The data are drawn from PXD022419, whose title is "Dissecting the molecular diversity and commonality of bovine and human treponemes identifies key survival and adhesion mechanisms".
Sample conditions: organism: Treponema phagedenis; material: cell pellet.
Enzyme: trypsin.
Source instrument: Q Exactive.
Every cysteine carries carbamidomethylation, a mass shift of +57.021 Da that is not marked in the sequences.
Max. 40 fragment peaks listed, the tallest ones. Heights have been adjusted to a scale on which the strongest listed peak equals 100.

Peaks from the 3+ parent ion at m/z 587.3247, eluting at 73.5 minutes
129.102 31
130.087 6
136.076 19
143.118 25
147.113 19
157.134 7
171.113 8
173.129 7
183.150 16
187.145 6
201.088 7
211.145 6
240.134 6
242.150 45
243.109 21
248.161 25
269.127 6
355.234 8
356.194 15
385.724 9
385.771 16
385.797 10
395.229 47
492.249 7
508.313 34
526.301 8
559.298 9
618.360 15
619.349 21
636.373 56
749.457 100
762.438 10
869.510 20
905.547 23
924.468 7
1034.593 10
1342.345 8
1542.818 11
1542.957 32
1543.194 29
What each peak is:
- 147.11: y(1) +K
- 248.16: y(2) +T
- 395.23: y(3) +F
- 508.31: y(4) +I
- 636.37: y(5) +Q
- 749.46: y(6) +I
- 905.55: y(8) +GV
- 1034.59: y(9) +E
- 171.11: b(2) +GL
- 526.30: b(5) +NQL
- 129.10: y(1)-H2O
- 130.09: y(1)-NH3
- 618.36: y(5)-H2O
- 619.35: y(5)-NH3
- 143.12: a(2)
- 201.09: int. AE
- 242.15: int. QL
- 243.11: int. NQ
- 355.23: int. IQI
- 356.19: int. LNQ
Possible identities: {"GLNQLAEEGVIQIFTK": "99%"}
Calculated monoisotopic mass: 1758.9516 Da
Error: +0.4 ppm
Matched intensity: 69%
Backbone bonds with an ion: 10 of 15
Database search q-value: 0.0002
From protein: Peptide chain release factor 3 (prfC, A0A0B7GX67)
Position in protein: 416-431
Measured neutral mass: 1758.952 Da